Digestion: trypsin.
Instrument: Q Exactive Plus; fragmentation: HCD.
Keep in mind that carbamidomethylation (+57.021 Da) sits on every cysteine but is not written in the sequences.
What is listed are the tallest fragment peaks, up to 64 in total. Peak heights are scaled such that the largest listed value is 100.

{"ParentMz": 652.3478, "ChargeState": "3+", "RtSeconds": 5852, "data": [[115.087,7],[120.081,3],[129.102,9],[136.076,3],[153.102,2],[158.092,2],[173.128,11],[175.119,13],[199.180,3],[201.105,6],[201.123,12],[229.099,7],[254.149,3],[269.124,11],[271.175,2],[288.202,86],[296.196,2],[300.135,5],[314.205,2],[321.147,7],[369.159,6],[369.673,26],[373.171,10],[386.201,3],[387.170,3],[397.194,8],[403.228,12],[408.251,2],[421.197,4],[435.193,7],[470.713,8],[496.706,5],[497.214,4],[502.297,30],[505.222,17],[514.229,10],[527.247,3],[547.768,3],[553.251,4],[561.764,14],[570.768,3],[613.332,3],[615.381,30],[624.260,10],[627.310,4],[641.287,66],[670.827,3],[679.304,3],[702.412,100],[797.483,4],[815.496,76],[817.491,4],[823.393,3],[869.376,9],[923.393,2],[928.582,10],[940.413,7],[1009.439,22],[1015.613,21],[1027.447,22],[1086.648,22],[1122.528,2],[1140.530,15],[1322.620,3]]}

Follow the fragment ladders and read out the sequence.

Charge 3+ and m/z 652.3478 put the neutral mass of the precursor at 1954.022 Da.

y series, read from the C-terminus, beginning at water plus a proton (19.018):
y1 175.119: +156.101 = R
y2 288.202: +113.083 = L/I
y3 403.228: +115.026 = D
y4 502.297: +99.069 = V
y5 615.381: +113.084 = L/I
y6 702.412: +87.031 = S
y7 815.496: +113.084 = L/I
y8 928.582: +113.086 = L/I
y9 1015.613: +87.031 = S
y10 1086.648: +71.035 = A
What remains between the final y ion and the whole peptide (MH+)? 868.38 = a stretch of undetermined residues

The b series goes from the N-terminus, and its starting value is a proton (1.007):
b ion 373.171: +372.164 = a mass that would fit W + W
b ion 527.247: +154.076 = a mass that would fit G + P
b ion 641.287: +114.040 = N
b ion 869.376: +228.089 = a mass that would fit M + P, or N + N
b ion 940.413: +71.037 = A
b ion 1027.447: +87.034 = S
b ion 1140.530: +113.083 = L/I

Result: [372.164 Da][154.076 Da]N[228.089 Da]ASLLSLVDLR, incomplete where a mass is shown. L = Leu or Ile.

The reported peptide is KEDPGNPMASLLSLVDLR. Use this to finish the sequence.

KED accounts for the 372.164 gap (calc. 372.164).
PG accounts for the 154.076 gap (calc. 154.074).
PM accounts for the 228.089 gap (calc. 228.093).
Its calculated mass is 1954.019 Da, and the precursor gives 1954.022.

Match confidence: 0.99
Peak labels:
158.092 y1-NH3
173.128 int(SL-CO)
175.119 y1
201.105 int(PM-CO)
201.123 int(SL)
229.099 int(PM)
269.124 int(PGN)
271.175 y2-NH3
288.202 y2
296.196 int(SLL-H2O)
300.135 int(PMA)
314.205 int(SLL)
321.147 b6++
369.673 b7++
373.171 b3
386.201 y3-NH3
387.170 int(PMAS)
403.228 y3
408.251 y7++
435.193 b8++
470.713 b9++
497.214 int(PGNPM)
502.297 y4
505.222 b10-H2O++
514.229 b10++
527.247 b5
561.764 b11-H2O++
570.768 b11++
613.332 int(PMASLL)
615.381 y5
624.260 b6-NH3
627.310 b12++
641.287 b6
670.827 b13++
702.412 y6
797.483 y7-H2O
815.496 y7
869.376 b8
923.393 b9-NH3
928.582 y8
940.413 b9
1009.439 b10-H2O
1015.613 y9
1027.447 b10
1086.648 y10
1122.528 b11-H2O
1140.530 b11